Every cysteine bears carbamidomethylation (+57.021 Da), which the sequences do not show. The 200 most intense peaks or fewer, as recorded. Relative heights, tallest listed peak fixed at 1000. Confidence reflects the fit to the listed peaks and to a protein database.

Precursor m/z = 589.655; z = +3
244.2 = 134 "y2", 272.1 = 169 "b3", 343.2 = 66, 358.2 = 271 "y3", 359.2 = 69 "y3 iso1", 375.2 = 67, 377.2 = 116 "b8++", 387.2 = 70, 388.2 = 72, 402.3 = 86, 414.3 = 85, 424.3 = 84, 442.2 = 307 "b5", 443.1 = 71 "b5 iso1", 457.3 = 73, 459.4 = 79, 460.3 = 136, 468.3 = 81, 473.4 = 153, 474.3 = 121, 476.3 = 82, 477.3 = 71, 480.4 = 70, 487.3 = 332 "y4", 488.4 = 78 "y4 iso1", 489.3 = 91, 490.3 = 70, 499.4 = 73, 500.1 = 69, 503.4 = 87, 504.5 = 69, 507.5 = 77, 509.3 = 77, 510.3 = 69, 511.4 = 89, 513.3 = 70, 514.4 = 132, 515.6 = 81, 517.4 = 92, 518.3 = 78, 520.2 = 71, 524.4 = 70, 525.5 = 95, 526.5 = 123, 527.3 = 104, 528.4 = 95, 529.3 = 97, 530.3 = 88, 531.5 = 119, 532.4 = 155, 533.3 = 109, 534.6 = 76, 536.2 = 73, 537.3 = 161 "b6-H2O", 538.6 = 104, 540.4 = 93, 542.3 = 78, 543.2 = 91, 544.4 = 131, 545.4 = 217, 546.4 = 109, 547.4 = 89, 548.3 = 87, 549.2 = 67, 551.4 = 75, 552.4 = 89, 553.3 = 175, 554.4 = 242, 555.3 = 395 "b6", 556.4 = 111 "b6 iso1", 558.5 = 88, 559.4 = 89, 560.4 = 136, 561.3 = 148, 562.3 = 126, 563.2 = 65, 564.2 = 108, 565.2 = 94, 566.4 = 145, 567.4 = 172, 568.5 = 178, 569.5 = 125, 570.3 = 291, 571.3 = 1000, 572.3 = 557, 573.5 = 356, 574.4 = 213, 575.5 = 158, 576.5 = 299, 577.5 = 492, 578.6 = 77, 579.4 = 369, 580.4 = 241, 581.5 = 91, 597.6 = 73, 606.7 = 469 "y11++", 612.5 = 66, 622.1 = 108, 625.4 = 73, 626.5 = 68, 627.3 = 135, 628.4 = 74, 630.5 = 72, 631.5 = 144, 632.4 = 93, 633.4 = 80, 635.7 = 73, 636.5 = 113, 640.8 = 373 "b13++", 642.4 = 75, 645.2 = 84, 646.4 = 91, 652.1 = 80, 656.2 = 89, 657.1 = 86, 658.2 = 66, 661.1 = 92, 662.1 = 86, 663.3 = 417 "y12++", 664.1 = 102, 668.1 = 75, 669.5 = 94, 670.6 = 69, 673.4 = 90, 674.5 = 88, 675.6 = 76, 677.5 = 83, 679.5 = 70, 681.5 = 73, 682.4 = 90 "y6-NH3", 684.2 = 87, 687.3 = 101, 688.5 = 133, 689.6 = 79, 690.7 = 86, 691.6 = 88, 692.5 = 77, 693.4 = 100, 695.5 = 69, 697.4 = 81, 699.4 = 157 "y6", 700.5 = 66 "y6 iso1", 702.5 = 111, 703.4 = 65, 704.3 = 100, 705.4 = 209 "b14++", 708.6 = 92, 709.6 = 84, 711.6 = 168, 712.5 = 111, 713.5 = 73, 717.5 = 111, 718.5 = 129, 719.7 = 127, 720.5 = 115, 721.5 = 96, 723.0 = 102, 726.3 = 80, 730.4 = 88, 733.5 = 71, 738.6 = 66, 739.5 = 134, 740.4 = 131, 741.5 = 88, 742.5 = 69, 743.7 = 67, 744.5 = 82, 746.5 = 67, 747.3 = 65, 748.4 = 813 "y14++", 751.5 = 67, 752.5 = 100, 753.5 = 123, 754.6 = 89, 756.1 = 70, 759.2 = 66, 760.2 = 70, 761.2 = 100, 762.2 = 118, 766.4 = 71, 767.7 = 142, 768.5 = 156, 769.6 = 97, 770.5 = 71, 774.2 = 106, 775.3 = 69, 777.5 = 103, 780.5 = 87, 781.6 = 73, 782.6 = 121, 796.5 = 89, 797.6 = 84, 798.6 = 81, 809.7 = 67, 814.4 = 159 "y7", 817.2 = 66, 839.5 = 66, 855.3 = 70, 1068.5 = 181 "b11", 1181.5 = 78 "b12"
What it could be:
  DGVGLLPTSLDIVENPK 99%
Molecular formula: C78H131N19O27
Calculated monoisotopic mass: 1765.9462 Da
Share of listed intensity explained: 21%
Backbone bonds with an ion: 10 of 16
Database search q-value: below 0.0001
Neutral mass: 1765.943 Da
Order not shown by the fragments: D1-V3, G4-L5, P7-T8, S9-L10, P16-K17

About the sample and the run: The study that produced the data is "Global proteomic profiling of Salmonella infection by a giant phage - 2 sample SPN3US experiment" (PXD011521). Proteolysis was carried out with trypsin. Analysis was carried out on LTQ Orbitrap Velos. Fragments were measured at unit resolution, so match them within 0.5 m/z.